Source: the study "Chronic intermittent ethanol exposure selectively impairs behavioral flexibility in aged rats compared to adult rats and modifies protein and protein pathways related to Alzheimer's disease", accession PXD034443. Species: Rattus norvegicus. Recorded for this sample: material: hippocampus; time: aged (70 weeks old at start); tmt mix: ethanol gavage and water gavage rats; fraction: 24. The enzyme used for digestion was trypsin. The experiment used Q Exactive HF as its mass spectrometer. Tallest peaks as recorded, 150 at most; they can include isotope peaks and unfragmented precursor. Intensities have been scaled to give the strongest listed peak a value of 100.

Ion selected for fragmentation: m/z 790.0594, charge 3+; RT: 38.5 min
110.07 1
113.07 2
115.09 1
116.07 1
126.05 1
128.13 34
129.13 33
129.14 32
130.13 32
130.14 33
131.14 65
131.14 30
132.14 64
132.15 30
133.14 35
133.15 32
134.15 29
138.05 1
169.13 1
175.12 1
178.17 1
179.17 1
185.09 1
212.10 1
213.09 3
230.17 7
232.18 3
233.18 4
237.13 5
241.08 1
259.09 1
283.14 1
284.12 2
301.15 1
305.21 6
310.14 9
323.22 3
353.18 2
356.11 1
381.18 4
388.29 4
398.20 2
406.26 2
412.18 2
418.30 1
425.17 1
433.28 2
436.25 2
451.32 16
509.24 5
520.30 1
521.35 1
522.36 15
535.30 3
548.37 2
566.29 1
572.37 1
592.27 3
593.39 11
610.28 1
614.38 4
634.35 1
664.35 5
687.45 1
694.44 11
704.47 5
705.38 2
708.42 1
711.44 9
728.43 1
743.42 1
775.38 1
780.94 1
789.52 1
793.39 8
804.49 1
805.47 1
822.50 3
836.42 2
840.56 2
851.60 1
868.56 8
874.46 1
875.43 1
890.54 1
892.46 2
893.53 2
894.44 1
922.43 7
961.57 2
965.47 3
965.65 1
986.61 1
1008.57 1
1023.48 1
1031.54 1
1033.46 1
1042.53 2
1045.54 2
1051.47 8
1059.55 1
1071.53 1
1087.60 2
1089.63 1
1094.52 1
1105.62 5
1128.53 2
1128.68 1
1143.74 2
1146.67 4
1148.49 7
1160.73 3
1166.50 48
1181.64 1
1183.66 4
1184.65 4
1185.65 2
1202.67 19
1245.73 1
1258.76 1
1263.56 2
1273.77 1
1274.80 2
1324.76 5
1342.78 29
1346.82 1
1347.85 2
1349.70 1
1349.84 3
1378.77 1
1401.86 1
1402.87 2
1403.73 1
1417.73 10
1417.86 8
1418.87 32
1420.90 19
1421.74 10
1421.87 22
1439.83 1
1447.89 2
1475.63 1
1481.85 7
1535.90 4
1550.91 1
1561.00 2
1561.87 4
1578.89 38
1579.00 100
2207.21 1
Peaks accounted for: y1 (451.32) | y2 (522.36) | y3 (593.39) | y4 (694.44) | y5 (822.50) | y6 (893.53) | y7 (1008.57) | y8 (1105.62) | y9 (1202.67) | b1 (406.26) | b2 (535.30) | b3 (664.35) | b4 (793.39) | b5 (922.43) | b6 (1051.47) | b7 (1166.50) | b8 (1263.56) | b10 (1475.63) | y5-H2O (804.49) | y5-NH3 (805.47) | y8-H2O (1087.60) | y9-H2O (1184.65) | b4-H2O (775.38) | b6-H2O (1033.46) | b7-H2O (1148.49) | a5 (894.44) | a6 (1023.48) | AQT-H2O internal (283.14) | PDA internal (284.12) | AQT internal (301.15) | DPP internal (310.14) | PPDA internal (381.18) | PDAQ internal (412.18) | DPPD internal (425.17) | PPDAQ internal (509.24) | PPDAQT internal (610.28) | tag ion (305.21) | reporter (128.13) | reporter (129.13) | reporter (129.14) | reporter (130.13) | reporter (130.14) | reporter (131.14) | reporter (131.14) | reporter (132.14) | reporter (132.15) | reporter (133.14) | reporter (133.15) | reporter (134.15) | y9-H2O isotope (1185.65)
First choice: (tmtpro)-TEEEEEDPPDAQTAAK(tmtpro)
ID confidence: very high
Modifications: a TMTpro tag on the N-terminus and a TMTpro tag on K16 | Chemical formula: C87[13C]14H160N20[15N]4O40 | Calculated monoisotopic mass: 2367.1575 Da | Matched intensity: 60% | Bonds covered: 15 of 15 | Organism: Rattus norvegicus | Precursor neutral mass: 2367.156 Da
Probably co-isolated: (tmtpro)-QSNAMEYK(tmtpro)/2 at m/z 789.93, with b2 (520.30) | y2 (614.38) | b3 (634.35) | b4 (705.38) | y3 (743.42) | b5 (836.42) | y4 (874.46) | b6 (965.47) | y6 (1059.55) | b7 (1128.53)